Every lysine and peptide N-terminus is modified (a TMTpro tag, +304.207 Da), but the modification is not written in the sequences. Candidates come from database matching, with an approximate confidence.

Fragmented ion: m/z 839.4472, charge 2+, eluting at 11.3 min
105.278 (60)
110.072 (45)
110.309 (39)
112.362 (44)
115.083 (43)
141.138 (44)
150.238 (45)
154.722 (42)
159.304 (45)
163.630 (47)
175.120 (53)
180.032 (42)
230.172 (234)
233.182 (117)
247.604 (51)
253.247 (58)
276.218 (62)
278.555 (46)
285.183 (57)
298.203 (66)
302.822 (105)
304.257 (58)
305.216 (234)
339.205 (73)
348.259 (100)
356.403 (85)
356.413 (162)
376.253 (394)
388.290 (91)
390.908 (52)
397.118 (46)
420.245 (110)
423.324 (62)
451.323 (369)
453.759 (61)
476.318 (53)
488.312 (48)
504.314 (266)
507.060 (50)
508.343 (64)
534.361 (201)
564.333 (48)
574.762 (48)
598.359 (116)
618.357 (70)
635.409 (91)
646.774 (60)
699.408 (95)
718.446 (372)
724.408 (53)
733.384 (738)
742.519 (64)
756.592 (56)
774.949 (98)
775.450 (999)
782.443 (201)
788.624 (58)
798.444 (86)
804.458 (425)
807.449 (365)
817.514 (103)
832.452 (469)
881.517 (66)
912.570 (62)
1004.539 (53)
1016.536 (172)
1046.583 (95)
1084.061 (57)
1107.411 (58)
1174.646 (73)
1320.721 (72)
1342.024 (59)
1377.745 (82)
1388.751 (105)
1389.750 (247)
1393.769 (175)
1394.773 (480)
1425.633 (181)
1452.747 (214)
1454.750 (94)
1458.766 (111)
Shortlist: {"AQNDVM(ox)TM(ox)K": "99%"}
Modifications: oxidation on M6 and oxidation on M8
Error: +4.5 ppm
Protein: B-cell receptor-associated protein 29 (Bcap29, Q61334)
Protein positions: 200-208
Organism: Mus musculus
Peak labels: b4+ = 733.384, b5+ = 832.452, a5+ = 804.458, b1+ = 376.253, y1+ = 451.323, precursor-CH4SO++ = 807.449, b2+ = 504.314, tag ion = 305.216, y2-CH4SO+ = 534.361, y4-CH4SO+ = 782.443, b7-CH4SO+ = 1016.536, y2+ = 598.359, a1+ = 348.259, y3+ = 699.408, y3-CH4SO+ = 635.409, b3+ = 618.357, y5-CH4SO+ = 881.517, a2+ = 476.318

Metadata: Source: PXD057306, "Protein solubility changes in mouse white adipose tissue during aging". The sample originates from Mus musculus. Recorded for this sample: run type: fraction series; material: white adipose tissue; fraction: basic pH reverse phase fraction 19. Digestion: trypsin. Instrument = Q Exactive HF; fragmentation = HCD.